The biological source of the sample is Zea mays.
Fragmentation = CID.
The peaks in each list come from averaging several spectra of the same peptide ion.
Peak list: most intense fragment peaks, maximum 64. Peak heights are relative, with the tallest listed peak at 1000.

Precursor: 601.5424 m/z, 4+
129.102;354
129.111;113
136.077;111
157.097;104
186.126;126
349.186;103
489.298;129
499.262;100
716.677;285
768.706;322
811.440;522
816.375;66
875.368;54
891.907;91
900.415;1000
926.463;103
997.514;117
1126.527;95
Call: VGVYGKPANEDFEADNAHWKR
Probability correct: 99%
Theoretical neutral mass: 2402.1404 Da; Matched intensity: 96%; Bonds covered: 10 of 20; Residues the ladder does not order: Y4-K6, P7-A8, N9-F12, N16-H18, W19-R21
Fragment matches:
129.102 a2
136.077 imm Y
157.097 b2
186.126 internal GK
349.186 internal YGK
489.298 y3
499.262 y8^2
716.677 y18^3
768.706 y20^3
811.440 y6
816.375 y13^2
891.907 y15-NH3^2
900.415 y15^2
926.463 y7
997.514 y8
1126.527 y9